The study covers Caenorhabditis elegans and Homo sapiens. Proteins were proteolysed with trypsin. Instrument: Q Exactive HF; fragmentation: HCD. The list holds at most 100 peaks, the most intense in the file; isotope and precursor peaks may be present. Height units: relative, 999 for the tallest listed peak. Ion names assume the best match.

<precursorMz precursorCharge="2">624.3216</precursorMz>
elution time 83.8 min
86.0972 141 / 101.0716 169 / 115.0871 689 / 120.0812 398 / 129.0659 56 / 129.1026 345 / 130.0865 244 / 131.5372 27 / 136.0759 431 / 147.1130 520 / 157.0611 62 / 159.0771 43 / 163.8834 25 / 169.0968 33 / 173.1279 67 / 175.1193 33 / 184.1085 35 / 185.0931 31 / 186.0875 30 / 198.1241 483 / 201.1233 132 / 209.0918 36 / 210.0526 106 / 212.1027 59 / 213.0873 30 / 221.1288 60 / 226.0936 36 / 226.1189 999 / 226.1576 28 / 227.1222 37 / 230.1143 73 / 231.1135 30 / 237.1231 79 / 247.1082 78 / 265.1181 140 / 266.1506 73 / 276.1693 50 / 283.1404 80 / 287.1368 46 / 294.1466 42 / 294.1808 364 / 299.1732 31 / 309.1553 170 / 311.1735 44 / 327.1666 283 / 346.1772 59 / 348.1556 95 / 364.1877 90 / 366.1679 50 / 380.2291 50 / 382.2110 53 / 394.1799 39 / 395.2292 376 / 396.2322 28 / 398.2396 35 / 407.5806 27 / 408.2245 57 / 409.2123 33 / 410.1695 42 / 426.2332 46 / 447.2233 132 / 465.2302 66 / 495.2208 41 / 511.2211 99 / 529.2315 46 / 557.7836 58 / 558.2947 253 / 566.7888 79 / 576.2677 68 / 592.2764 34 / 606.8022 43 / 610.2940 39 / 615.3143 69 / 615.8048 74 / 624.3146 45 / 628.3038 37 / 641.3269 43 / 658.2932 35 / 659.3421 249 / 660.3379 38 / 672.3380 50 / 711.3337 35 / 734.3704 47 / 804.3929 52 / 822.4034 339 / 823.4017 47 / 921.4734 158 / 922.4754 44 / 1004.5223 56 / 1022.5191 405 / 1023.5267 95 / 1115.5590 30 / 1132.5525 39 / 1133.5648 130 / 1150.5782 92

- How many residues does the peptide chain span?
  Length: 10 residues.

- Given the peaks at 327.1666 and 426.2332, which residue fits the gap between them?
  The gap is 99.0666, which matches valine (V), residue mass 99.0684.

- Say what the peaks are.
  101.0716 [immonium Q] | 120.0812 [immonium F] | 129.1026 [y1-H2O] | 130.0865 [y1-NH3] | 136.0759 [immonium Y] | 147.1130 [y1] | 173.1279 [int. TV-CO] | 198.1241 [a2] | 201.1233 [int. TV] | 209.0918 [b2-NH3] | 212.1027 [int. QT-H2O] | 226.1189 [b2] | 227.1222 [b2 13C] | 230.1143 [int. QT] | 237.1231 [int. YT-CO] | 247.1082 [int. YT-H2O] | 265.1181 [int. YT] | 276.1693 [y2-H2O] | 294.1808 [y2] | 299.1732 [a3] | 309.1553 [b3-H2O] | 327.1666 [b3] | 346.1772 [int. TVY-H2O] | 348.1556 [int. TYT-H2O] | 364.1877 [int. TVY] | 366.1679 [int. TYT] | 395.2292 [y3] | 396.2322 [y3 13C] | 398.2396 [a4] | 408.2245 [b4-H2O] | 409.2123 [b4-NH3] | 426.2332 [b4] | 529.2315 [int. YTYT] | 558.2947 [y4] | 566.7888 [y9-H2O^2] | 615.3143 [parent-H2O^2] | 615.8048 [parent-NH3^2] | 641.3269 [y5-H2O] | 659.3421 [y5] | 672.3380 [b6-H2O] | 804.3929 [y6-H2O] | 822.4034 [y6] | 823.4017 [y6 13C] | 921.4734 [y7] | 922.4754 [y7 13C] | 1022.5191 [y8] | 1023.5267 [y8 13C] | 1150.5782 [y9]

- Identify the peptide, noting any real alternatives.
  PQTVYTYTFK [confident]

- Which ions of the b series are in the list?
  b2, b3 and b4.

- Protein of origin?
  Vitellogenin-3 (vit-3, Q9N4J2, Caenorhabditis elegans), residues 234 to 243 (other genes whose proteins hold it: 2).